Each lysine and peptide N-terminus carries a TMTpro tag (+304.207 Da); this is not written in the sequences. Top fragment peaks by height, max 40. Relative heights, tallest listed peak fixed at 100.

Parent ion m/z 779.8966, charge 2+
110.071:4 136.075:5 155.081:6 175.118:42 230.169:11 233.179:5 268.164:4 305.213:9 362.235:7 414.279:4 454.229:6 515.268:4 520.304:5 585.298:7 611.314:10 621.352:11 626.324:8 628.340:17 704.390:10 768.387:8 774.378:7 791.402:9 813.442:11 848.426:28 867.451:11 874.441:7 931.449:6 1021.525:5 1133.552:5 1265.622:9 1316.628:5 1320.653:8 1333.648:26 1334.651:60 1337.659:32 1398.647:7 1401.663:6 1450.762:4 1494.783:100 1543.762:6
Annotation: 175.118: y1 | 628.340: y6 | 791.402: y7 | 362.235: b1 | 520.304: b3 | 621.352: b4 | 768.387: b5 | 931.449: b6 | 611.314: y6-NH3 | 774.378: y7-NH3 | 874.441: y8-CH4SO | 1133.552: y11-CH4SO | 704.390: b5-CH4SO | 867.451: b6-CH4SO | 1021.525: b8-CH4SO | 268.164: int(PGI) | 454.229: int(PGIAD) | 136.075: imm(Y) | 305.213: cleaved tag
Rank 1: GGTTM[Oxidation]YPGIADR
Estimated probability: 50%
Also possible: GGTTM[Oxidation]YPGLADR 50%
I/L variants: identical fragment masses.

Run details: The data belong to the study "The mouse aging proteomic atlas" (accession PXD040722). The biological source of the sample is Mus musculus. Recorded for this sample: strain: C57BL/6J; genotype: wild type; mixed in run: ages 6, 15, 24 and 30 months. The digestion used trypsin. Spectra were acquired on Orbitrap Fusion Lumos.